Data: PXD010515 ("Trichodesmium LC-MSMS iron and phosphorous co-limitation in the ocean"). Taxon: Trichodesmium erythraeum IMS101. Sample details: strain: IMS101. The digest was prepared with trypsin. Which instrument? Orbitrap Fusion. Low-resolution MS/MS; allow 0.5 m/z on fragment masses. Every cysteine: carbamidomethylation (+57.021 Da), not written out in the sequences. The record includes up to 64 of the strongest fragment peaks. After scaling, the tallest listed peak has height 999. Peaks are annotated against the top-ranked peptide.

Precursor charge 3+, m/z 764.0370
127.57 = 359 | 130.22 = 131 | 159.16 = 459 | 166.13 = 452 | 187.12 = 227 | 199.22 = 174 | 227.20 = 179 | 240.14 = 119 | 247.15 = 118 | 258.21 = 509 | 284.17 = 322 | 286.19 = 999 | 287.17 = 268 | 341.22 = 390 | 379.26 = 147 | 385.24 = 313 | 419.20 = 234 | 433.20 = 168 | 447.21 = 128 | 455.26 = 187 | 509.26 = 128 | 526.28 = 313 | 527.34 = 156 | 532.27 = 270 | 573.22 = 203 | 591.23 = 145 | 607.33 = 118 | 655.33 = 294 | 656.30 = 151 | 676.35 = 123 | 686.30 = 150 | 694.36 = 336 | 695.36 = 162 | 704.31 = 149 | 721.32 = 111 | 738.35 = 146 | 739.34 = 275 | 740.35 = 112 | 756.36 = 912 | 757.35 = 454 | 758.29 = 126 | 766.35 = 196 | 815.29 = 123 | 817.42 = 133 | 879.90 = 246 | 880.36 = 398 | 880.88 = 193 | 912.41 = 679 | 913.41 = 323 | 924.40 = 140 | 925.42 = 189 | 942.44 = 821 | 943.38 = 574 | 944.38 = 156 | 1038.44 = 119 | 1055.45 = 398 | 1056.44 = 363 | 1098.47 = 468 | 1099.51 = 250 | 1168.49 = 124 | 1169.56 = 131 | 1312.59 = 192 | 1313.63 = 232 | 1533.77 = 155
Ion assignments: [(159.16, "immonium W"), (187.12, "y2-NH3+"), (258.21, "a2+"), (286.19, "b2+"), (341.22, "y3+"), (385.24, "b3+"), (419.20, "y11+++"), (455.26, "y4+"), (509.26, "y5-NH3+"), (526.28, "y5+"), (532.27, "b4+"), (655.33, "y6+"), (656.30, "y6+ isotope"), (738.35, "y13++ or y7-H2O+"), (739.34, "y7-NH3+"), (756.36, "y7+"), (757.35, "y7+ isotope"), (815.29, "b7+"), (880.36, "y16++"), (924.40, "y8-H2O+"), (925.42, "y8-NH3+"), (942.44, "y8+"), (943.38, "y8+ isotope"), (1038.44, "y9-NH3+"), (1055.45, "y9+"), (1168.49, "y10+"), (1312.59, "y12+")]
Peptide call: VWVM[+15.9949]PEGYGSLLWTEANHGK 99%
Molecular formula: C105H152N26O30S
Error: +0.1 ppm
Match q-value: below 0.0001
From protein: Uncharacterized protein (Tery_4593, Q10W05)
Residues: 176-195
Precursor neutral mass: 2289.089 Da
Stretches of unproven order: V1-W2, P5-G7, H18-K20